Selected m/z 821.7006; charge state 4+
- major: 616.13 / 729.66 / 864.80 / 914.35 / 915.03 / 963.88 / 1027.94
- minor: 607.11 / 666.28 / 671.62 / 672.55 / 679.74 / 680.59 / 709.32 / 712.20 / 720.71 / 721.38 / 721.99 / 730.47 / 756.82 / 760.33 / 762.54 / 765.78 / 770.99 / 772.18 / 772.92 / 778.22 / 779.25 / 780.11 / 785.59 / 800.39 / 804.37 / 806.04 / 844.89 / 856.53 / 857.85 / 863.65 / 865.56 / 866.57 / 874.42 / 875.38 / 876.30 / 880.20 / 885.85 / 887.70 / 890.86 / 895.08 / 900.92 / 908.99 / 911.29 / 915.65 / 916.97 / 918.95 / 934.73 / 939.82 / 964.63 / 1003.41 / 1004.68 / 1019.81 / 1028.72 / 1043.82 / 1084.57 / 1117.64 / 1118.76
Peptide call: RLFEVNDENLQVVAINDLTDASVLAHLFK
ID confidence: fairly confident, 90%
Chemical formula: C147H235N39O46 | Theoretical neutral mass: 3282.7248 Da | Precursor error: +14.7 ppm | Intensity explained: 45% | Backbone bonds with an ion: 6 of 28 | Taxon: Mesomycoplasma hyopneumoniae
Ions assigned: {"y16++": 864.80, "y17++": 914.35, "y18++": 963.88, "y19++": 1027.94, "y22+++": 804.37, "b9+": 1117.64, "b10++": 616.13, "b12++": 729.66, "b13++": 779.25, "b9+ M+1": 1118.76}

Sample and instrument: Species listed for the study: Mesomycoplasma hyopneumoniae J and Mesomycoplasma hyopneumoniae 7448. The sample: strain: 7448; treatment: control (no stress). The enzyme used for digestion was trypsin. Mass spectrometer: LTQ Orbitrap Elite. Fragmentation method: CID. Fragment tolerance: 0.5 m/z.